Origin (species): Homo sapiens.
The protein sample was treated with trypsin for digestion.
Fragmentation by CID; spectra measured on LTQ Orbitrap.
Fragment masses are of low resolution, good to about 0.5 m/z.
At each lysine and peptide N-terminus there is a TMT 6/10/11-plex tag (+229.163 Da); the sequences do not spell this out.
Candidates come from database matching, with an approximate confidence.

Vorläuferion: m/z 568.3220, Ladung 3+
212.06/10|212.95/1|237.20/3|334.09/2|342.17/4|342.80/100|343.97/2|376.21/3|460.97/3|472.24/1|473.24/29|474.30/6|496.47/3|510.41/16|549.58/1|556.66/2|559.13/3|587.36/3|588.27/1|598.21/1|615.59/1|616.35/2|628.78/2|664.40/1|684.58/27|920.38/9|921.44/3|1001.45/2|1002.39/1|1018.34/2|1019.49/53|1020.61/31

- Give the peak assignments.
  376.21 = y_1 +K; 473.24 = y_2 +P; 237.20 = y_2 2+; 587.36 = y_3 +N; 684.58 = y_4 +P; 342.80 = y_4 2+; 920.38 = b_5; 460.97 = b_5 2+; 1019.49 = b_6 +V; 510.41 = b_6 2+; 474.30 = y_2 isotope; 588.27 = y_3 isotope; 921.44 = b_5 isotope; 1020.61 = b_6 isotope

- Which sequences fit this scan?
  LFWEDVPNPK
Est. probability: 99%

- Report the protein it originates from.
  Leptin receptor (LEPR, P48357), residues 870 to 879.